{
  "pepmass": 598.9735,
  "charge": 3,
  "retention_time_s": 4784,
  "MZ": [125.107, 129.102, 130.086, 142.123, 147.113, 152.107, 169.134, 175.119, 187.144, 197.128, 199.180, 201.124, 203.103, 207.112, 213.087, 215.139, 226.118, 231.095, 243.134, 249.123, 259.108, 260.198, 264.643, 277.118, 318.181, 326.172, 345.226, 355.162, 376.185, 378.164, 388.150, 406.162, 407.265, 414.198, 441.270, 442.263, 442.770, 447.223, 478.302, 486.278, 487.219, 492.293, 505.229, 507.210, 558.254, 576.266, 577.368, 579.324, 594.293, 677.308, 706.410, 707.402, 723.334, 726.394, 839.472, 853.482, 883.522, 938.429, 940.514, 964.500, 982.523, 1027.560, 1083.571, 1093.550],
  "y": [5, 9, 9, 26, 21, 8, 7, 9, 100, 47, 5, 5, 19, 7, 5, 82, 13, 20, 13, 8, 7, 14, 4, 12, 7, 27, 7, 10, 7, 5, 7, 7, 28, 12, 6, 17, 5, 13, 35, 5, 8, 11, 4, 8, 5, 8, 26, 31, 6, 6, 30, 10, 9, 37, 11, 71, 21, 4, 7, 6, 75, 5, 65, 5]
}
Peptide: IEGNPQESTLFSFAVR, 99%
Modifications: none
Precursor error: +2.1 ppm
Backbone bonds with an ion: 10 of 15
Peak assignments:
ion	m/z
y(1)	175.119
a(2)	215.139
b(2)	243.134
internal-FAV	318.181
y(3)	345.226
internal-PQE	355.162
b(4)	414.198
y(4)	492.293
y(5)	579.324
y(6)	726.394
y(7)	839.472
b(9)-H2O	938.429
y(8)	940.514
y(9)	1027.560

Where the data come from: Digest: trypsin. Instrument and fragmentation method: Q Exactive HF-X, HCD.